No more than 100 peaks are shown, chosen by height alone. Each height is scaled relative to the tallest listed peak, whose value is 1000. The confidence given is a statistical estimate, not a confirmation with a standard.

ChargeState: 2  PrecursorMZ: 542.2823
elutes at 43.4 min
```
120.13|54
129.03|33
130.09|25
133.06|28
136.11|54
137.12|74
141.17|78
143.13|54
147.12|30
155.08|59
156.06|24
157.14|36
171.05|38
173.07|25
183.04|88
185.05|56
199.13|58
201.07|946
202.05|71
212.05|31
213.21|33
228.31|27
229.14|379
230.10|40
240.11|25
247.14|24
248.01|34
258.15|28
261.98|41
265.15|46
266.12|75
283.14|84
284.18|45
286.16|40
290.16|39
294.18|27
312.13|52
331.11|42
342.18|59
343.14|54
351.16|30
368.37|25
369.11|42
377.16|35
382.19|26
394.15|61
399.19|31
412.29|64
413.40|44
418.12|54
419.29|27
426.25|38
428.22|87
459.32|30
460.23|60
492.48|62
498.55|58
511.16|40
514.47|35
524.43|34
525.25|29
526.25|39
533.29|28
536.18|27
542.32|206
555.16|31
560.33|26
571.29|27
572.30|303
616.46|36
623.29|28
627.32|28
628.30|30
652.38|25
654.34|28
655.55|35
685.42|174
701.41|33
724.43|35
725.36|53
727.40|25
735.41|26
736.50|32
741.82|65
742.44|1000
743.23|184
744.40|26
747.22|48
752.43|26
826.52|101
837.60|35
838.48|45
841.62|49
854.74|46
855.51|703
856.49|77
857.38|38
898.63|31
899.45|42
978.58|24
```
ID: DLLGLC(cam)EQK(+8) 99%
Theoretical neutral mass: 1082.5521 Da; Precursor error: -1.9 ppm; Cleavages seen: 7 of 8; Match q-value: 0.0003; Species: Homo sapiens; Residues whose order the peaks leave open: D1-L2
Fragment assignments:
mz,ion
137.12,y1-H2O+
155.08,y1+
201.07,a2+
229.14,b2+
283.14,y2+
342.18,b3+
399.19,b4+
412.29,y3+
428.22,y7++
572.30,y4+
654.34,b6-H2O+
685.42,y5+
724.43,y6-H2O+
725.36,y6-NH3+
742.44,y6+
838.48,y7-NH3+
855.51,y7+
856.49,y7+ isotope

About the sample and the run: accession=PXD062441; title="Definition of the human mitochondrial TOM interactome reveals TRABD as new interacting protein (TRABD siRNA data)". The sample was prepared from Homo sapiens. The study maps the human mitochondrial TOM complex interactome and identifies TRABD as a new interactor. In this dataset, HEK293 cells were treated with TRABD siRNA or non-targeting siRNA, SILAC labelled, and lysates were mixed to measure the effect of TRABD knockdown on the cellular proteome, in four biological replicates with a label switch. Sample conditions: strain: HEK293 Flp-In T-REx; material: whole cell lysate; medium: SILAC DMEM high glucose with 10% dialyzed FBS; time: 72 h after siRNA transfection; silac mix: TRABD siRNA versus non-targeting siRNA. Protease for the digest: trypsin. Spectra from Orbitrap Ascend, fragmentation method HCD. Low-resolution MS/MS; allow 0.5 m/z on fragment masses.